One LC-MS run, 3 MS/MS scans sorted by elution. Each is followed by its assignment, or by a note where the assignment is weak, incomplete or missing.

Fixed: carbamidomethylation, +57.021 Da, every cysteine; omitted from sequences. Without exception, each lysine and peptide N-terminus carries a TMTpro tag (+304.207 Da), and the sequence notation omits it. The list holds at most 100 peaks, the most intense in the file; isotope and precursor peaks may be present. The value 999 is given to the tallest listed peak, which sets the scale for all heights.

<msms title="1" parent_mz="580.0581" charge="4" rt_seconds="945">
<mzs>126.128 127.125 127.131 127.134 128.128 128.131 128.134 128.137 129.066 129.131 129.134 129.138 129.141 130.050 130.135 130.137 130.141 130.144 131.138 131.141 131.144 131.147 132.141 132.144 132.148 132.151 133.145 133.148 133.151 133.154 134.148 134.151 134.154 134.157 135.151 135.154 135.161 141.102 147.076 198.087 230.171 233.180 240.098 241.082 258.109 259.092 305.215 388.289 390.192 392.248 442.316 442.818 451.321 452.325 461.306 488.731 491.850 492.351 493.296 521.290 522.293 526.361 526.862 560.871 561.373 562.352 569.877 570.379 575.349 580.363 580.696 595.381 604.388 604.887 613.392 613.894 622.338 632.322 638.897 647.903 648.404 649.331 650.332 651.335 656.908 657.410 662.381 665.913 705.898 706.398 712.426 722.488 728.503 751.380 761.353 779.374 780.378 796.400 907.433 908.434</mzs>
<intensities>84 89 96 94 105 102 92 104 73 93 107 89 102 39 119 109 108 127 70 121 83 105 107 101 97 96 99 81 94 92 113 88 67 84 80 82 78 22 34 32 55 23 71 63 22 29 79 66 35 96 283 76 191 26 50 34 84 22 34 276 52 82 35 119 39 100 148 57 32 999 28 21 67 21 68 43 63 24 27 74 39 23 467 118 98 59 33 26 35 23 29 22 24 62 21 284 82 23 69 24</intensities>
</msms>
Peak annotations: y1 +K (451.321) | y2++ +K (442.316) | y3++ +V (491.850) | y4++ +S[+79.9663] (575.349) | y6++ +SS (662.381) | y7++ +S (705.898) | b1 +S (392.248) | b2 +E (521.290) | b3 +E (650.332) | b4 +E (779.374) | b5 +Q (907.433) | y4-H3PO4++ (526.361) | y5-H3PO4++ (569.877) | y6-H3PO4++ (613.392) | y7-H3PO4++ (656.908) | b3-H2O (632.322) | a2 (493.296) | a3 (622.338) | a4 (751.380) | internal-EQ-H2O (240.098) | internal-EE-H2O (241.082) | internal-EQ (258.109) | internal-EE (259.092) | tag ion (305.215) | reporter ion (126.128) | reporter ion (127.125) | reporter ion (127.131) | reporter ion (127.134) | reporter ion (128.128) | reporter ion (128.131) | reporter ion (128.134) | reporter ion (128.137) | reporter ion (129.131) | reporter ion (129.134) | reporter ion (129.138) | reporter ion (129.141) | reporter ion (130.135) | reporter ion (130.137) | reporter ion (130.141) | reporter ion (130.144) | reporter ion (131.138) | reporter ion (131.141) | reporter ion (131.144) | reporter ion (131.147) | reporter ion (132.141) | reporter ion (132.144) | reporter ion (132.148) | reporter ion (132.151) | reporter ion (133.145) | reporter ion (133.148) | reporter ion (133.151) | reporter ion (133.154) | reporter ion (134.148) | reporter ion (134.151) | reporter ion (134.154) | reporter ion (134.157) | reporter ion (135.151) | reporter ion (135.154) | reporter ion (135.161) | y2++ isotope (442.818) | y1 isotope (452.325) | y3++ isotope (492.351) | b2 isotope (522.293) | y4-H3PO4++ isotope (526.862) | y5-H3PO4++ isotope (570.379) | y6-H3PO4++ isotope (613.894) | b3 isotope (651.335) | y7-H3PO4++ isotope (657.410) | y7++ isotope (706.398) | b4 isotope (780.378) | b5 isotope (908.434)
Ranking:
  SEEEQSSSS[+79.9663]VKK - very likely
  SEEEQSSS[+79.9663]SVKK - long shot
Positional isomers that this scan does not fully resolve.
Mods: phosphorylation on S9
Species: Homo sapiens

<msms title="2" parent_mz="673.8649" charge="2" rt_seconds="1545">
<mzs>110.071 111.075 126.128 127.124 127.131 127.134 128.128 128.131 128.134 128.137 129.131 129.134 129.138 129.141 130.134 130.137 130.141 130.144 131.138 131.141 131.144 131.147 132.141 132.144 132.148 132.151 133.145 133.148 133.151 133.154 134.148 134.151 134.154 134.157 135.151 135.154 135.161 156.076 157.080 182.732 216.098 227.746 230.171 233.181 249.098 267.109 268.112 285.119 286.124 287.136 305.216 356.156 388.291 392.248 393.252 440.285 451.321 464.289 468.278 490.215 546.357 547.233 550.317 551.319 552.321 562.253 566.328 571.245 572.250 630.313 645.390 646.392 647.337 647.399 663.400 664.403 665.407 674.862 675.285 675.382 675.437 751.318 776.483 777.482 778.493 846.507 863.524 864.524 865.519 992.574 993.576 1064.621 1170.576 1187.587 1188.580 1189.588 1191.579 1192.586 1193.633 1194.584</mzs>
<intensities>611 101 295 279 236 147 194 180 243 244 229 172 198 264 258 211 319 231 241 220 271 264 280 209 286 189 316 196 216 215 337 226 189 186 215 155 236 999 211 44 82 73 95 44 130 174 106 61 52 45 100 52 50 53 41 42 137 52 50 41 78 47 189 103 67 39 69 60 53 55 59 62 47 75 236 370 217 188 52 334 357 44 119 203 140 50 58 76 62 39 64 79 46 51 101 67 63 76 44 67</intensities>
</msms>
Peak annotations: y1 +H (156.076) | y2 +E (285.119) | y3 +A (356.156) | y5 +SQ (571.245) | b1 +S (392.248) | b3 +AS (550.317) | b4 +L (663.400) | b5 +I (776.483) | b6 +S (863.524) | y2-H2O (267.109) | b4-H2O (645.390) | internal-SQ (216.098) | internal-SQA (287.136) | imm. H (110.071) | tag ion (305.216) | reporter ion (126.128) | reporter ion (127.124) | reporter ion (127.131) | reporter ion (127.134) | reporter ion (128.128) | reporter ion (128.131) | reporter ion (128.134) | reporter ion (128.137) | reporter ion (129.131) | reporter ion (129.134) | reporter ion (129.138) | reporter ion (129.141) | reporter ion (130.134) | reporter ion (130.137) | reporter ion (130.141) | reporter ion (130.144) | reporter ion (131.138) | reporter ion (131.141) | reporter ion (131.144) | reporter ion (131.147) | reporter ion (132.141) | reporter ion (132.144) | reporter ion (132.148) | reporter ion (132.151) | reporter ion (133.145) | reporter ion (133.148) | reporter ion (133.151) | reporter ion (133.154) | reporter ion (134.148) | reporter ion (134.151) | reporter ion (134.154) | reporter ion (134.157) | reporter ion (135.151) | reporter ion (135.154) | reporter ion (135.161) | imm. H isotope (111.075) | y1 isotope (157.080) | b3 isotope (551.319) | b3 2nd isotope (552.321)
Ranking:
  SASLISQAEH - near certain
Mods: only the fixed ones
Species: Homo sapiens

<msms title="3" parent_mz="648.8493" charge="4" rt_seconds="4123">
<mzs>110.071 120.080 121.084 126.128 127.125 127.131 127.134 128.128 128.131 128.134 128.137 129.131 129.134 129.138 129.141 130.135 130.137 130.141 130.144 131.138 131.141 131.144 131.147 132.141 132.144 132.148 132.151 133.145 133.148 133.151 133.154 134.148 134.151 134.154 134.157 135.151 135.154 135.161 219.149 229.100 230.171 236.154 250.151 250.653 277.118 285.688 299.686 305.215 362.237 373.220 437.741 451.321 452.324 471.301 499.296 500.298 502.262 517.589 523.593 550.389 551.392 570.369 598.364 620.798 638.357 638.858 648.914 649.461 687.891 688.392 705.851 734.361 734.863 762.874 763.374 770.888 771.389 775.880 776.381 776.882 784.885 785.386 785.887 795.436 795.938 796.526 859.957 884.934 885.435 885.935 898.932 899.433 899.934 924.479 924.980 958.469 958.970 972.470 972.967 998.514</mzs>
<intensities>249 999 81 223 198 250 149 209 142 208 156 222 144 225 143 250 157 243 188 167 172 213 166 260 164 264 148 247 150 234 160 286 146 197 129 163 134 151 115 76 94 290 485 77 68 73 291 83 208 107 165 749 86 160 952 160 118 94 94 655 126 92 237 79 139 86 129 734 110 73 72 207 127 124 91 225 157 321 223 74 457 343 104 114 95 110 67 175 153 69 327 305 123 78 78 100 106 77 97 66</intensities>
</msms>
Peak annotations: none
Ranking: unknown

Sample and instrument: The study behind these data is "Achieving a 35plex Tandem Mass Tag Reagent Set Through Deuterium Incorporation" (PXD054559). The sample under study is from Homo sapiens. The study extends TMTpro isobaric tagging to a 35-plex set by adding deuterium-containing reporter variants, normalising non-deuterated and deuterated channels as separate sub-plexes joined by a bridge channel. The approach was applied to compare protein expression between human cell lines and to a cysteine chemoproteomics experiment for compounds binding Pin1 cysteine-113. Sample conditions: material: cells. Proteins were cut into peptides with trypsin. Fragmentation method: HCD.